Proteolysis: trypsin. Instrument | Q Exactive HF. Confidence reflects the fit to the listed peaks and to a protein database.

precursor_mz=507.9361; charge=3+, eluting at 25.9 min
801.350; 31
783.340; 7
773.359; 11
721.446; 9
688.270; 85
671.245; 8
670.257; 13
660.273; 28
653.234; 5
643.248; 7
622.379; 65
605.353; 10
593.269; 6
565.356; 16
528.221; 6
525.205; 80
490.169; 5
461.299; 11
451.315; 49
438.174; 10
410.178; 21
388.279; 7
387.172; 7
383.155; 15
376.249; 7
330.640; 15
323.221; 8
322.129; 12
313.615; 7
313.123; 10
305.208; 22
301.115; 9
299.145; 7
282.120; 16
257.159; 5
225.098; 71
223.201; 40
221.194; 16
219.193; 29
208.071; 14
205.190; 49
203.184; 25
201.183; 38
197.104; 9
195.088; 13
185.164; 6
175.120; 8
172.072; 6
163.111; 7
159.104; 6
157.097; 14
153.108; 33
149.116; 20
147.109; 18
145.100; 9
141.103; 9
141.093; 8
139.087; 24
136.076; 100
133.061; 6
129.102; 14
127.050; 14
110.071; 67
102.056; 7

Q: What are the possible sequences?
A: SHGQDYLVGNK(itraq8) (99%)

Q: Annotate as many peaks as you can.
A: 110.071 Imm-H; 129.102 VG-CO internal; 136.076 Imm-Y; 157.097 VG internal; 172.072 GN internal; 195.088 HG internal; 197.104 a2; 225.098 b2; 282.120 b3; 301.115 GQD internal; 410.178 b4; 438.174 HGQD internal; 451.315 y1; 525.205 b5; 565.356 y2; 605.353 y3-NH3; 622.379 y3; 660.273 a6; 670.257 b6-H2O; 671.245 b6-NH3; 688.270 b6; 721.446 y4; 773.359 a7; 783.340 b7-H2O; 801.350 b7

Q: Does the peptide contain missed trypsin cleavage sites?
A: The peptide contains none.